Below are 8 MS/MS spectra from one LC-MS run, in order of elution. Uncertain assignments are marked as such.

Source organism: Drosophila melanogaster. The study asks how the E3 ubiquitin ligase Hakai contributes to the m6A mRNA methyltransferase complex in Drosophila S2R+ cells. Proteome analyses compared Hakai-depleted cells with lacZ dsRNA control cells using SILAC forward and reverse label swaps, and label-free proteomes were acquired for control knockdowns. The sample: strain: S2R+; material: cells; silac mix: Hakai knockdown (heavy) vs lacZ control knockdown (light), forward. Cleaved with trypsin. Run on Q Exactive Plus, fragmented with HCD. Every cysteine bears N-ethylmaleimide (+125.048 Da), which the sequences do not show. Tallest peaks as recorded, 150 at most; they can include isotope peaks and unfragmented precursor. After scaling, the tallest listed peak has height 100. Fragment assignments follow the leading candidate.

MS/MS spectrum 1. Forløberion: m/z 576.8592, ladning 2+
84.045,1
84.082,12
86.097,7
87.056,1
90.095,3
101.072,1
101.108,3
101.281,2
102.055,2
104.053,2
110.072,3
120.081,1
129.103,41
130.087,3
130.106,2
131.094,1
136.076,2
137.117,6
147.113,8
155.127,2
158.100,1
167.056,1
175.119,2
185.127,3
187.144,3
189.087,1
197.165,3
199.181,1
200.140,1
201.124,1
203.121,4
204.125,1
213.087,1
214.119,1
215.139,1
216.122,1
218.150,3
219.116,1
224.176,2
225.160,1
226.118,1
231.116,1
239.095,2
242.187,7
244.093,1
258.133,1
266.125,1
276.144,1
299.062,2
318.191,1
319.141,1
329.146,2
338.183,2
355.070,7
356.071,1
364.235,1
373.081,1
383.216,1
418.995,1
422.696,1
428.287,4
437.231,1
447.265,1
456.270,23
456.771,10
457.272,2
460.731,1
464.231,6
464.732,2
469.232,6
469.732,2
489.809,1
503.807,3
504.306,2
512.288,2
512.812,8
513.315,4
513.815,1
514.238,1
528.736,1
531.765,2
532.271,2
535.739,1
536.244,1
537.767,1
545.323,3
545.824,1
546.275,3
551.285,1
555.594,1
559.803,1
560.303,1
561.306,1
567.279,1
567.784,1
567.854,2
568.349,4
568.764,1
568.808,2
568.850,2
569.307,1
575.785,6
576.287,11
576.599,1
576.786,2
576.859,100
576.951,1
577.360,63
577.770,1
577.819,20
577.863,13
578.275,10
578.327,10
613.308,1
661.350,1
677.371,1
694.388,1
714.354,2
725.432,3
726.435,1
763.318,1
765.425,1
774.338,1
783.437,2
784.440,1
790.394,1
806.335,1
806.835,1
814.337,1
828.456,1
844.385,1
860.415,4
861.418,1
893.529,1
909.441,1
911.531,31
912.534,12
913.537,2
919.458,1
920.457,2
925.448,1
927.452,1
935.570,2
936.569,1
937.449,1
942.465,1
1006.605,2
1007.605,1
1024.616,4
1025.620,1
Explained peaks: imm. E-H2O = 84.045, imm. K-NH3 = 84.082, imm. L/I = 86.097, a1 = 101.108, imm. E = 102.055, y1-H2O = 129.103, y1-NH3 = 130.087, y1-H2O M+1 = 130.106, y1 = 147.113, y2-H2O = 200.140, y2-NH3 = 201.124, y2 = 218.150, b2-H2O = 224.176, b2-NH3 = 225.160, b2 = 242.187, y4 = 428.287, y8-H2O++ = 447.265, y8++ = 456.270, y8++ M+1 = 456.771, y8++ M+2 = 457.272, b9++ = 503.807, b9++ M+1 = 504.306, y9++ = 512.812, y9++ M+1 = 513.315, y9++ M+2 = 513.815, p-H2O++ = 567.854, p-NH3++ = 568.349, p-NH3++ M+1 = 568.850, p++ = 576.859, p++ M+1 = 577.360, p++ M+2 = 577.863, internal PTREPL = 694.388, b6 = 725.432, b6 M+1 = 726.435, y8-H2O = 893.529, y8 = 911.531, y8 M+1 = 912.534, y8 M+2 = 913.537, b8 = 935.570, b8 M+1 = 936.569, b9 = 1006.605, b9 M+1 = 1007.605, y9 = 1024.616, y9 M+1 = 1025.620
Sequence: KLPTREPLAK, 75%

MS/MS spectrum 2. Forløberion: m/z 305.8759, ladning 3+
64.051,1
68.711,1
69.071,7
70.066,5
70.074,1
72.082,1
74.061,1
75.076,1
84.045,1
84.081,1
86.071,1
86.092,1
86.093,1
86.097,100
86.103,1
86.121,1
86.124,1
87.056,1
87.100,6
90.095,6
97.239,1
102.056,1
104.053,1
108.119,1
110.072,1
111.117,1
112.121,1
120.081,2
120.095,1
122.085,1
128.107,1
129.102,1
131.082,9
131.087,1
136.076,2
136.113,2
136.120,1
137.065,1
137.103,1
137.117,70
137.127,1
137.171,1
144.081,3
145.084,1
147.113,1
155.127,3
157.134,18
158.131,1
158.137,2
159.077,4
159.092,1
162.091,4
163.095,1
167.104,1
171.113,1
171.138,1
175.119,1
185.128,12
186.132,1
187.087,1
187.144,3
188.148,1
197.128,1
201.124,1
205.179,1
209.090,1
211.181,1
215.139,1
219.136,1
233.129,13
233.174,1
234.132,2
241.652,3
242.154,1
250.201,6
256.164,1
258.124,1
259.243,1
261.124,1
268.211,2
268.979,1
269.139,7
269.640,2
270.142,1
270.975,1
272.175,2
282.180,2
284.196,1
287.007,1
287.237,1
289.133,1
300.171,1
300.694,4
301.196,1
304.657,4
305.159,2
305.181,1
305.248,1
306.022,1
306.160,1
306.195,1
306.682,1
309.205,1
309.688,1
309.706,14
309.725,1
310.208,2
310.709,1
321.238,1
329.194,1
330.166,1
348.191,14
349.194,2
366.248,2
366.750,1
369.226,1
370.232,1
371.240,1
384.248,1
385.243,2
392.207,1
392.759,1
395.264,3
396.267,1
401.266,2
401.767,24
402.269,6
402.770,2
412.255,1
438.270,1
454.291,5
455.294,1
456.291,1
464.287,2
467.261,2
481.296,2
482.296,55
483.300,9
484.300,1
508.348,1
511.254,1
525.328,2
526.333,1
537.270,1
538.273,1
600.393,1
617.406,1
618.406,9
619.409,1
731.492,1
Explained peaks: nothing assigned
Sequence: unassigned

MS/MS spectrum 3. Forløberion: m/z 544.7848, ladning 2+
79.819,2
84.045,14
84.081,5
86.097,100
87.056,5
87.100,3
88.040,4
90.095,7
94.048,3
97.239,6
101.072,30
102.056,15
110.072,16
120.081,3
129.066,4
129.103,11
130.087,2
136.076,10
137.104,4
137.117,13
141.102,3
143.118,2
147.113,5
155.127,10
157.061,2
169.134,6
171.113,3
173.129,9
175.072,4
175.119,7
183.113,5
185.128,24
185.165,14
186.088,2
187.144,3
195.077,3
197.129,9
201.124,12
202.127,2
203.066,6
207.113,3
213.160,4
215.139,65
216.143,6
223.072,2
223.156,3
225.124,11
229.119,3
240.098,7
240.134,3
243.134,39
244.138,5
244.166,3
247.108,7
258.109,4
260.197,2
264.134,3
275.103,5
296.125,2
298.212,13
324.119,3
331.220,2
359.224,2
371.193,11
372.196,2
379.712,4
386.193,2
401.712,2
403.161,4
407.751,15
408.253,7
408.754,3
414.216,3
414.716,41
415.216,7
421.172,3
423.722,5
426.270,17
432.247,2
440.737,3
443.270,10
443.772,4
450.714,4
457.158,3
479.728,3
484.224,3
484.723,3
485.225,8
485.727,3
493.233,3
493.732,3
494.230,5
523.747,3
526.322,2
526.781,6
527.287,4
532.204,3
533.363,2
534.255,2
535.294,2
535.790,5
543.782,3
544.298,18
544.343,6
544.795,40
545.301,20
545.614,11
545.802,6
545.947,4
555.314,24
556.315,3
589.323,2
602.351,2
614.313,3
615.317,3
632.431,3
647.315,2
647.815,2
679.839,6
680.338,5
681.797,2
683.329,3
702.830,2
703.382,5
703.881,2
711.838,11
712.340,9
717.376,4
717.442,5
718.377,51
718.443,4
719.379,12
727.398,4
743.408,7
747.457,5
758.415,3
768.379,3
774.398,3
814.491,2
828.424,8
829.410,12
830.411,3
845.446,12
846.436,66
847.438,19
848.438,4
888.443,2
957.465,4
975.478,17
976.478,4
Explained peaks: imm. E-H2O = 84.045, imm. L/I = 86.097, imm. L/I M+1 = 87.100, imm. Q = 101.072, imm. E = 102.056, y1 = 175.119, internal LA = 185.128, a2 = 215.139, a2 M+1 = 216.143, b2-H2O = 225.124, internal EQ-H2O = 240.098, b2 = 243.134, b2 M+1 = 244.138, internal EQ = 258.109, b3 = 371.193, b3 M+1 = 372.196, y7-H2O++ = 414.716, y7-H2O++ M+1 = 415.216, y7++ = 423.722, y8-NH3++ = 479.728, y4 = 534.255, b5 = 555.314, b5 M+1 = 556.315, y6 = 718.377, y6 M+1 = 719.379, y7-H2O = 828.424, y7-NH3 = 829.410, y7-NH3 M+1 = 830.411, y7 = 846.436, y7 M+1 = 847.438, y7 M+2 = 848.438, y8-H2O = 957.465, y8 = 975.478, y8 M+1 = 976.478
Sequence: IEQLAEETR, 60%

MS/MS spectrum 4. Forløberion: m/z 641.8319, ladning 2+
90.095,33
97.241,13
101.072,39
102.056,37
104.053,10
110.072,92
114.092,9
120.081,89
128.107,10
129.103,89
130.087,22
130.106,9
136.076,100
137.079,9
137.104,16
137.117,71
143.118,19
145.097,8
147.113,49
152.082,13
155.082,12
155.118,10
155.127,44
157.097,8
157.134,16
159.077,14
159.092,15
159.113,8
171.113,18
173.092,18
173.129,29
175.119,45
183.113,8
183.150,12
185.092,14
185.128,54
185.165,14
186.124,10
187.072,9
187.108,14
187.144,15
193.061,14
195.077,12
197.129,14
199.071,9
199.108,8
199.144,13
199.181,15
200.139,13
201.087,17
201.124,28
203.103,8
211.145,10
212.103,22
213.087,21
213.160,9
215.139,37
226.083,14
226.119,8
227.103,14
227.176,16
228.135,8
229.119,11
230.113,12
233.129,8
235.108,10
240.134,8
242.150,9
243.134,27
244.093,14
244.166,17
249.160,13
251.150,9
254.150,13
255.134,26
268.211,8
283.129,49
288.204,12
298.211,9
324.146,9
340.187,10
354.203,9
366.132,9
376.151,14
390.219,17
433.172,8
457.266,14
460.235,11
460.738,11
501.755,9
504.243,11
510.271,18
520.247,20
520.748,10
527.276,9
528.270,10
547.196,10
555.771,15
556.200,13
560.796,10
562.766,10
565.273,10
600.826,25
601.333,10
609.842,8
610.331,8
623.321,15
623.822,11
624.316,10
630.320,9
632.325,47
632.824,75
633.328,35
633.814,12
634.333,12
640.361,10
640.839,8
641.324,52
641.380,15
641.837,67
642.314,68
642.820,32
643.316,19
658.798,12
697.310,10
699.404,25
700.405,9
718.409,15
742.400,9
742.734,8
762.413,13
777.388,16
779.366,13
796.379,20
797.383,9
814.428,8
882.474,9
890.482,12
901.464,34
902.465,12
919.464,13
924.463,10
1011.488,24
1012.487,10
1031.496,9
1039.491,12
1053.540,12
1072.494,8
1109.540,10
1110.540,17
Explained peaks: a1 = 101.072, imm. M = 104.053, imm. Y = 136.076, imm. Y M+1 = 137.079, y1 = 175.119, b2-H2O = 212.103, b2-NH3 = 213.087, b2 = 230.113, y2 = 288.204, b3-NH3 = 376.151, b4-NH3 = 433.172, y9++ = 527.276, p-H2O++ = 632.824, p-H2O++ M+1 = 633.328, y6 = 762.413, y8 = 890.482, y9 = 1053.540
Sequence: QTYGAM[Oxidation]DLVLR, 45%

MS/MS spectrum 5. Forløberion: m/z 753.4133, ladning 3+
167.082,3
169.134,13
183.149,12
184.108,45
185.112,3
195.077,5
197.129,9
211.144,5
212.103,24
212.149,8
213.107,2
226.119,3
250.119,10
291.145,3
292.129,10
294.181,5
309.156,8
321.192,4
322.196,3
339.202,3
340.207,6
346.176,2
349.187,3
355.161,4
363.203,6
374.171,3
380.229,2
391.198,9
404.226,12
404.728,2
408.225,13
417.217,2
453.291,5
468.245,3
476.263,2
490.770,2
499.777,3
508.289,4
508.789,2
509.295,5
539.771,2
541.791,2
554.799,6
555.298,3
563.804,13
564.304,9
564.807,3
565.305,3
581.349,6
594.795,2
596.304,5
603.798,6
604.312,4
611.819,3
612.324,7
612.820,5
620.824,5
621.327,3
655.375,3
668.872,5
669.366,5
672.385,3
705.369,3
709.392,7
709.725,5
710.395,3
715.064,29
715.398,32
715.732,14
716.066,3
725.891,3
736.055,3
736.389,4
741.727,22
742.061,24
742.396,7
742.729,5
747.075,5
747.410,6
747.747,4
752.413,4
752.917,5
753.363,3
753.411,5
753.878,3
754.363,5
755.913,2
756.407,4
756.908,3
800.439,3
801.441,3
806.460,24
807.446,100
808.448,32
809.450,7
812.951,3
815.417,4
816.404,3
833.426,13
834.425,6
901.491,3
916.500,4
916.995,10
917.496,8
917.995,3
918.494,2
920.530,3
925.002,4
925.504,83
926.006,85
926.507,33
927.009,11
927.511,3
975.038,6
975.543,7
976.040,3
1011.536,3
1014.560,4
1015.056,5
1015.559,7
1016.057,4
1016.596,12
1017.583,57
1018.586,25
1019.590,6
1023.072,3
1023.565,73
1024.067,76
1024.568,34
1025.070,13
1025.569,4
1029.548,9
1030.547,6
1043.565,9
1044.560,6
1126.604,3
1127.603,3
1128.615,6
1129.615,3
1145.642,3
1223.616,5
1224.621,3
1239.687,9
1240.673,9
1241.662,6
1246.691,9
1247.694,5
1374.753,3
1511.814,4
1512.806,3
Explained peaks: nothing assigned
Sequence: unidentified

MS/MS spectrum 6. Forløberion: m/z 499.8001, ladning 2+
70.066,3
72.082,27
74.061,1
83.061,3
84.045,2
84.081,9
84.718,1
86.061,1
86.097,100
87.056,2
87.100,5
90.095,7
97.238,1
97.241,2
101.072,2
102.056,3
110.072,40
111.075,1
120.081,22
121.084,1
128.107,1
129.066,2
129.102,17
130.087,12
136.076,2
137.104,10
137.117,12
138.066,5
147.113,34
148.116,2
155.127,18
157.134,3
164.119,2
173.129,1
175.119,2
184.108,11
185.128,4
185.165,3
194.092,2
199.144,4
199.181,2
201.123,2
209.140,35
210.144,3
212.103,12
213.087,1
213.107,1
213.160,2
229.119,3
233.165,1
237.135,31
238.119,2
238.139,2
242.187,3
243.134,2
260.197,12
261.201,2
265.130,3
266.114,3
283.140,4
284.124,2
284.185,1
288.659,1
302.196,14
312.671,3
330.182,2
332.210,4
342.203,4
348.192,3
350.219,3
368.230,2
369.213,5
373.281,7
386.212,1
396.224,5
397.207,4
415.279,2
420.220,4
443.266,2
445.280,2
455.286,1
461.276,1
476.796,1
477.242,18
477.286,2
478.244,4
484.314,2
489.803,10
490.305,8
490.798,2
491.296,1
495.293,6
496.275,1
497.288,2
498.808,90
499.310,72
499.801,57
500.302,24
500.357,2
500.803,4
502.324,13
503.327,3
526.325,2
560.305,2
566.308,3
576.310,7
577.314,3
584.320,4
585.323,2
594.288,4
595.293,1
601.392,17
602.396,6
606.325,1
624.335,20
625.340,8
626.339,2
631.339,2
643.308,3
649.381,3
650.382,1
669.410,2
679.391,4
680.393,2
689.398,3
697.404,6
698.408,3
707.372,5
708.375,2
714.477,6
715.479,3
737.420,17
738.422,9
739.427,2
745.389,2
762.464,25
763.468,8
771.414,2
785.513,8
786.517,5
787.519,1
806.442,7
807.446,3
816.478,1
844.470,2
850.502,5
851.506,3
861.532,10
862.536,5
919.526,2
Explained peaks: nothing assigned
Sequence: none found

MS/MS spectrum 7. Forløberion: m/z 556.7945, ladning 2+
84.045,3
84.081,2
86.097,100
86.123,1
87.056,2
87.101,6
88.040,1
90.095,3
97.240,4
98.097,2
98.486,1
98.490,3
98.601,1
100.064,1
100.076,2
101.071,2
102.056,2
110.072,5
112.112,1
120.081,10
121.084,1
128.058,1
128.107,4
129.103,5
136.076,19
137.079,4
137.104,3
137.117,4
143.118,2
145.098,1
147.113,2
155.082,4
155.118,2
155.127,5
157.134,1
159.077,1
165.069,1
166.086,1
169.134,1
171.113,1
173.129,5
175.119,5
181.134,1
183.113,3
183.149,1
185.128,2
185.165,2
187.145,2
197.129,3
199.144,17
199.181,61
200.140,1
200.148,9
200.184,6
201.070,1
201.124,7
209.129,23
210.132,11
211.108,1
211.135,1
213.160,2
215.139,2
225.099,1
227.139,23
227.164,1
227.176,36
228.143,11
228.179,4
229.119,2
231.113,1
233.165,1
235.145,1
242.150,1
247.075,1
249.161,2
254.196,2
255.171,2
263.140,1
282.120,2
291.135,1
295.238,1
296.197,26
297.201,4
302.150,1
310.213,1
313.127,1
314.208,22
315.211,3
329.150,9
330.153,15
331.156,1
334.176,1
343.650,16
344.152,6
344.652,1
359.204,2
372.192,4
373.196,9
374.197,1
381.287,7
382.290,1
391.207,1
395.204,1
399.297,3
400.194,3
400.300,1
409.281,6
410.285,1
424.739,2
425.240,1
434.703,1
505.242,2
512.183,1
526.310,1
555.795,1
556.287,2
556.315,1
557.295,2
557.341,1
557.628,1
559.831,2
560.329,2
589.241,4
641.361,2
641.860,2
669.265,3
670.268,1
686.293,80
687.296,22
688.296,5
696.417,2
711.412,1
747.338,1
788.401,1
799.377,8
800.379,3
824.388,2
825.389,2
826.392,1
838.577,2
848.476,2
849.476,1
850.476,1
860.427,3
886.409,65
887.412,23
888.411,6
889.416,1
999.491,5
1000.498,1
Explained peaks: imm. E-H2O = 84.045, imm. L/I = 86.097, imm. L/I M+1 = 87.101, imm. E = 102.056, internal PG = 155.082, internal LS-CO = 173.129, y1 = 175.119, internal LS-H2O = 183.113, a2 = 199.181, a2 M+1 = 200.184, internal LS = 201.124, b2 = 227.176, b2 M+1 = 228.179, b3-H2O = 296.197, b3-H2O M+1 = 297.201, b3 = 314.208, b3 M+1 = 315.211, y5++ = 343.650, y5++ M+1 = 344.152, y5++ M+2 = 344.652, y6++ = 400.194, b4-H2O = 409.281, b4-H2O M+1 = 410.285, y7-H2O++ = 434.703, internal PGCE = 512.183, y4 = 589.241, y5-NH3 = 669.265, y5-NH3 M+1 = 670.268, y5 = 686.293, y5 M+1 = 687.296, y5 M+2 = 688.296, y6 = 799.377, y6 M+1 = 800.379, y7 = 886.409, y7 M+1 = 887.412, y7 M+2 = 888.411, y7 M+3 = 889.416, y8 = 999.491, y8 M+1 = 1000.498
Sequence: LLSLPGCER, 95%
Modifications: only the fixed ones; Precursor error: +4.4 ppm; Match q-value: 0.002

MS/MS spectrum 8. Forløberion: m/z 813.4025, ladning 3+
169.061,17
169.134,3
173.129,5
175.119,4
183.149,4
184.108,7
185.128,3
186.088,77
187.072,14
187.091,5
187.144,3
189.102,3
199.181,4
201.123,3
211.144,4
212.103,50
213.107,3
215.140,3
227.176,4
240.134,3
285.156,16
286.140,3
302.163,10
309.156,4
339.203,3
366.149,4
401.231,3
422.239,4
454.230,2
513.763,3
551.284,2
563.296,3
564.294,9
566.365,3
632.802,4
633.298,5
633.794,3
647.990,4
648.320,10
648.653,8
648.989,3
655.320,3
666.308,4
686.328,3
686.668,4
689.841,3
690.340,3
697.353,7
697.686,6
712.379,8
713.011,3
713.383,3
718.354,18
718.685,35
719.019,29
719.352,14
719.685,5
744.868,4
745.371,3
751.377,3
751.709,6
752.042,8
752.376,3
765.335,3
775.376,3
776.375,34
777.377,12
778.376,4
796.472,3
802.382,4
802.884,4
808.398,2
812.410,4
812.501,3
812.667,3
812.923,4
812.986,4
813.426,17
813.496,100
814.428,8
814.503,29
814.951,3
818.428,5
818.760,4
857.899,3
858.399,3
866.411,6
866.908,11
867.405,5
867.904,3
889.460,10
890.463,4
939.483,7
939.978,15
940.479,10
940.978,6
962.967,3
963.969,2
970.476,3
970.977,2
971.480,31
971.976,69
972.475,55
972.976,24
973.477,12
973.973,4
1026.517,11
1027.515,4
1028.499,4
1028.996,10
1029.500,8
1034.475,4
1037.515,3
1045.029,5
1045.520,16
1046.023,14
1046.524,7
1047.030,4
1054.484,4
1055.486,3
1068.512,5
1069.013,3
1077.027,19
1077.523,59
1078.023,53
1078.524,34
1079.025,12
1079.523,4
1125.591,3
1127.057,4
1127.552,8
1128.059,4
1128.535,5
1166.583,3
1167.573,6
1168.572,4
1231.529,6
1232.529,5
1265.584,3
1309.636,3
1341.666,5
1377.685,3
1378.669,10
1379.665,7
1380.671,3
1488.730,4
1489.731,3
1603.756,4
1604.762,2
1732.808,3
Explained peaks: nothing assigned
Sequence: no confident match